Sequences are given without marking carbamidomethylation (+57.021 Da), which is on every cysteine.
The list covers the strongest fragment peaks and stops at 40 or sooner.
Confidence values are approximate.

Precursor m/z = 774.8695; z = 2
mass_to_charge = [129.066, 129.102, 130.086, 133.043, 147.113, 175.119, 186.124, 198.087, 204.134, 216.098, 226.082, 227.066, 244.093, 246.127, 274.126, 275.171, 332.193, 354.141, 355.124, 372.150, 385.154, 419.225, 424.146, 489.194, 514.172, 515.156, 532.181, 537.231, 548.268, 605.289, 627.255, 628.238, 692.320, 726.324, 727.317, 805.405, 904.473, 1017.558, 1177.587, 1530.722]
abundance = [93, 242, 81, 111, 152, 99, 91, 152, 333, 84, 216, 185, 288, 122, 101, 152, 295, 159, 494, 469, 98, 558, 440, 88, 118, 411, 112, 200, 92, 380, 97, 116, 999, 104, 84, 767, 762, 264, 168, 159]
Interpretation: QDQCIVISGESGAGK, probability 0.99
PTMs: only the fixed ones
Elemental formula: C62H105N19O25S
Monoisotopic mass: 1547.7250 Da
Error: -0.3 ppm
Share of listed intensity explained: 84%
Bonds covered: 13 of 14
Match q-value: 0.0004
Measured neutral mass: 1547.724 Da
Residues the ladder does not order: Q1-D2
Peak annotations: 129.07 is int. GA, 129.10 is y1-H2O, 130.09 is y1-NH3, 133.04 is immonium C(cam), 147.11 is y1, 186.12 is y2-H2O, 204.13 is y2, 216.10 is a2, 226.08 is b2-H2O, 227.07 is b2-NH3, 244.09 is b2, 275.17 is y3, 332.19 is y4, 354.14 is b3-H2O, 355.12 is b3-NH3, 372.15 is b3, 419.23 is y5, 514.17 is b4-H2O, 515.16 is b4-NH3, 532.18 is b4, 548.27 is y6, 605.29 is y7, 627.26 is b5-H2O, 628.24 is b5-NH3, 692.32 is y8, 726.32 is b6-H2O, 805.41 is y9, 904.47 is y10, 1017.56 is y11, 1177.59 is y12

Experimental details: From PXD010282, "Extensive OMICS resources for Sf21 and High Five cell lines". The study's record names Spodoptera frugiperda and Trichoplusia ni. Protein digestion was performed with trypsin. Multiply charged fragments may be listed at their singly charged m/z, since the data were charge-deconvoluted.